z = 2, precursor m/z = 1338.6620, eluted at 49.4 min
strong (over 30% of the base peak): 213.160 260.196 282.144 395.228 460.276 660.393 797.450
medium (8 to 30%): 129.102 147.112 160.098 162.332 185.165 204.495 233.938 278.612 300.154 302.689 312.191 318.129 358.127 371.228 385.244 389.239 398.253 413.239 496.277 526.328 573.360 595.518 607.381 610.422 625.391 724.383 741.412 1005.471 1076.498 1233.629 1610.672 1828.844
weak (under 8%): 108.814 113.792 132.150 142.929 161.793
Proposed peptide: LVLPTTITNLGNESM[Oxidation]AGC[Trioxidation]HSLAEIK (0.85); else something else (0.15)
Modified residues: oxidation on M15 and trioxidation on C18
Calculated monoisotopic mass: 2675.3146 Da
Precursor mass error: -1.9 ppm
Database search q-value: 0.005
Observed mass: 2675.309 Da
Peak annotations:
- y1-18, 129.10
- y1, 147.11
- a2, 185.17
- b2, 213.16
- y2, 260.20
- internal PTT-18, 282.14
- internal PTT, 300.15
- internal LPT, 312.19
- y3-18, 371.23
- y3, 389.24
- internal LPTT, 413.24
- y4, 460.28
- y5, 573.36
- b6-18, 607.38
- b6, 625.39
- y6, 660.39
- y7, 797.45
- y9, 1005.47
- y10, 1076.50
- y15, 1610.67

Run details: Species: Prevotella intermedia ATCC 25611 = DSM 20706. Conditions of this sample: strain: ATCC 25611. Cleaved with trypsin. Source instrument: Orbitrap Fusion Lumos.